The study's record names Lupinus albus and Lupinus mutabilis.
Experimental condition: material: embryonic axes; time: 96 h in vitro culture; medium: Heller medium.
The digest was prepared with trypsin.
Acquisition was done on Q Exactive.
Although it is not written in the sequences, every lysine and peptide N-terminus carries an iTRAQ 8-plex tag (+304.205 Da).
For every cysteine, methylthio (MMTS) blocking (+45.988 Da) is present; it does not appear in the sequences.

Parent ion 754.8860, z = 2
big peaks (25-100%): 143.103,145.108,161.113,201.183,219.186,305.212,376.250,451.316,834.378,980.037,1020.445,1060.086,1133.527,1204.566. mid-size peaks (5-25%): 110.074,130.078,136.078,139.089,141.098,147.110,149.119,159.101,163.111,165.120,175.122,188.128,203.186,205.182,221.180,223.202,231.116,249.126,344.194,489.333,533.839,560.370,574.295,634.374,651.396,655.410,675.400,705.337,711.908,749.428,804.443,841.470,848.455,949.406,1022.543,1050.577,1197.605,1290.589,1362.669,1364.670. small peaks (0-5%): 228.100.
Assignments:
ion	m/z
b1	376.250
cleaved tag	305.212
y7	834.378
y10	1133.527
y9	1020.445
b4	675.400
b5	804.443
y1	175.122
y8	949.406
b2	489.333
y6	705.337
b3	560.370
y5	574.295
Potential peptides: {"ALADEMSPNTR": "99%"}
Modifications: only the fixed ones
Chemical formula: C55[13C]7H105N18[15N]O22S
Theoretical neutral mass: 1507.7607 Da
Precursor error: -2.2 ppm
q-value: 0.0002
Neutral mass: 1507.757 Da